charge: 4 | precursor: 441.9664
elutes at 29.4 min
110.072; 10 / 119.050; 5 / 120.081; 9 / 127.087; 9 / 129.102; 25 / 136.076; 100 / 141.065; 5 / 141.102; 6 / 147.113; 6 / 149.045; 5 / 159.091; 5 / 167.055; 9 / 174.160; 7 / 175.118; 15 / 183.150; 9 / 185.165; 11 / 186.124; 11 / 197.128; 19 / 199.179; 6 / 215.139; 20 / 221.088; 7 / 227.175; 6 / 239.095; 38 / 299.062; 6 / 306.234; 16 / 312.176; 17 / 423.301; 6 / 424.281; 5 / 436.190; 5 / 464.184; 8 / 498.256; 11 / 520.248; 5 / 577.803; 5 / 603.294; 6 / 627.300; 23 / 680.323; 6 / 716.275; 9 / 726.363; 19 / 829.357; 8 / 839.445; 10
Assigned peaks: y1 +R = 175.12; y2 +H = 312.18; y3 +W = 498.26; y4 +E = 627.30; y5 +V = 726.36; y6 +L = 839.45; y9(2+) +DNH = 603.29; y11(2+) +GP = 680.32; b9(2+) = 520.25; a2 = 215.14; internal PDNH = 464.18; immonium H = 110.07; immonium Y = 136.08; immonium W = 159.09
Top hit: ELYGPDNHLVEWHR
Reliability: 0.99
Molecular formula: C80H113N23O23
Theoretical neutral mass: 1763.8380 Da
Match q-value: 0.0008
Stretches of unproven order: E1-Y3, G4-P5, D6-H8

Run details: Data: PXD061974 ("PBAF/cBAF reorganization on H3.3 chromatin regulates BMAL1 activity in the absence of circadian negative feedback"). Sample organism: Mus musculus. Sample conditions: material: liver nuclei (MNase-digested chromatin extract); genotype: FLAG-HA-H3.3A heterozygous; treatment: native anti-HA pull-down (bait FLAG-HA-H3.3A nucleosomes); time: CT20; setting: constant darkness after 12 h light-dark entrainment. Protein cleavage by trypsin. Measurements were performed with Q Exactive HF as the instrument.